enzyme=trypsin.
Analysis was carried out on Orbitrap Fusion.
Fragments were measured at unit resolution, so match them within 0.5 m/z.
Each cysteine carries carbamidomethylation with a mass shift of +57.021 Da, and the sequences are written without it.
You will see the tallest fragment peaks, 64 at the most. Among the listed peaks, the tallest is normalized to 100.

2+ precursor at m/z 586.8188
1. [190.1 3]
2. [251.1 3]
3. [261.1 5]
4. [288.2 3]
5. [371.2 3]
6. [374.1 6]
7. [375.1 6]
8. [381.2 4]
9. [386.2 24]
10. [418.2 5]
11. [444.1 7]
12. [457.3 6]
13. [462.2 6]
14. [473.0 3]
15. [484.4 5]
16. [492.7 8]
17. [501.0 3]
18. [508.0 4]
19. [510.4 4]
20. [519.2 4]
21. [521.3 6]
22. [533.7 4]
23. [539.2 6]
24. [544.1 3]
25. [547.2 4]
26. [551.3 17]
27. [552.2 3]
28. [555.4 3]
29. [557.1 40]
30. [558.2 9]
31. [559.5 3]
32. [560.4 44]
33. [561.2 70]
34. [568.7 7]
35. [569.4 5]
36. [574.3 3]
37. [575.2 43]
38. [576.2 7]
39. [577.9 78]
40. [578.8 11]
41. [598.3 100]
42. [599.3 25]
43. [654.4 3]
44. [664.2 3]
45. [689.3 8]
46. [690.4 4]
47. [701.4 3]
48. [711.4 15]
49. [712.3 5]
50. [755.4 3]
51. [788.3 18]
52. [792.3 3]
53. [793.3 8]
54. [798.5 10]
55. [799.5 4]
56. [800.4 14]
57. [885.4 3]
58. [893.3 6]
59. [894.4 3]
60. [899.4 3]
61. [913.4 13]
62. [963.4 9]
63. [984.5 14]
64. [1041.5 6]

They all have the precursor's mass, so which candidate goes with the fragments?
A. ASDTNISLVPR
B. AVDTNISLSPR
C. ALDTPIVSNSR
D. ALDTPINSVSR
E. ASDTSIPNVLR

Option E. Count the b and y ions that match: 8 for A, 5 for B, 1 for C, 1 for D and 12 for E.

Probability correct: 0.99
Assigned peaks:
288.2  y2
598.3  y5
711.4  y6
798.5  y7
899.4  y8
551.3  y10++
462.2  b5
575.2  b6
885.4  b9
484.4  y4-NH3
444.1  b5-H2O
557.1  b6-H2O
654.4  b7-H2O
577.9  p-H2O++
558.2  b6-H2O 13C
576.2  b6 13C
599.3  y5 13C
712.3  y6 13C
799.5  y7 13C